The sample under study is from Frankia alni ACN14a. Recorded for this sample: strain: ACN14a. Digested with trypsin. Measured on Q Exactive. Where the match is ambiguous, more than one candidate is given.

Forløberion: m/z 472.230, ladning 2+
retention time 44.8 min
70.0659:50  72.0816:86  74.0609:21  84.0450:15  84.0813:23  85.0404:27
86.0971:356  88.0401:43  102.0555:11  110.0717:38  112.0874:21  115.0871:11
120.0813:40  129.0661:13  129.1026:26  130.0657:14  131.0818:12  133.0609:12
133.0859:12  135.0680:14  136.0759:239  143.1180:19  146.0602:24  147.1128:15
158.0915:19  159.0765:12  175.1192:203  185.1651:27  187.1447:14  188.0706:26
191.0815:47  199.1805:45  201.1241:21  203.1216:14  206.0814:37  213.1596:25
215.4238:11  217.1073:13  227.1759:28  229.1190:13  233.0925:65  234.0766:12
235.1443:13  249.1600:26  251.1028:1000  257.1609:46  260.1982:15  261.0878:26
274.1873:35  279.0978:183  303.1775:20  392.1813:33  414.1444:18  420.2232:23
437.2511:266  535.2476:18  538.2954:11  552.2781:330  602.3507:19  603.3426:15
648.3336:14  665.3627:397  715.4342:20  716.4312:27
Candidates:
  DYLDYVR | 99%
Elemental formula: C43H62N10O14 | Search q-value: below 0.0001 | Organism: Frankia alni | Precursor neutral mass: 942.445 Da
Labelled peaks:
  72.08 imm(V)
  86.10 imm(L/I)
  88.04 a1
  112.09 imm(R-NH3)
  136.08 imm(Y)
  158.09 y1-NH3
  175.12 y1
  201.12 int LD-CO
  229.12 int LD
  251.10 a2
  257.16 y2-NH3
  261.09 b2-H2O
  274.19 y2
  279.10 b2
  392.18 b3
  420.22 y3-NH3
  437.25 y3
  535.25 y4-NH3
  552.28 y4
  648.33 y5-NH3
  665.36 y5